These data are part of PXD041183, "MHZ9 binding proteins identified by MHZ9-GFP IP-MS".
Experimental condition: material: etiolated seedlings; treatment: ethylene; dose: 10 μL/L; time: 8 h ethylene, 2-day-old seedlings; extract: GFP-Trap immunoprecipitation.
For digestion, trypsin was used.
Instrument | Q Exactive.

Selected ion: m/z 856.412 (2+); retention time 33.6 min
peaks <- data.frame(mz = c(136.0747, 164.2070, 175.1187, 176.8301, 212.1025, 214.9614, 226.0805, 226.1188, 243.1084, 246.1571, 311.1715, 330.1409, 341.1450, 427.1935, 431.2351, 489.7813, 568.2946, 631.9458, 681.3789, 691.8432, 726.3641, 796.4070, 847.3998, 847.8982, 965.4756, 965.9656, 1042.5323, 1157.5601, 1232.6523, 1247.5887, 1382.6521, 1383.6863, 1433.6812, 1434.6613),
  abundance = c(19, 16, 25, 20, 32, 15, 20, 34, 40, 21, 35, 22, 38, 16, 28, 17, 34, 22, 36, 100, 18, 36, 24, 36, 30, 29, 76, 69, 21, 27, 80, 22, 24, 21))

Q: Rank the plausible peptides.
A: QNSPQDFVDLHNAAR - very high, 99%

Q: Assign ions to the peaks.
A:
175.1187 → y1
226.0805 → b2-NH3
226.1188 → PQ internal
243.1084 → b2
246.1571 → y2
330.1409 → b3
341.1450 → PQD internal
427.1935 → b4
431.2351 → y4
568.2946 → y5
681.3789 → y6
691.8432 → y12²⁺
796.4070 → y7
847.3998 → parent-H2O²⁺
847.8982 → parent-NH3²⁺
1042.5323 → y9
1157.5601 → y10

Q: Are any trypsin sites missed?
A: Zero missed sites.

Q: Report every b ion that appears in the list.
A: b2, b3 and b4.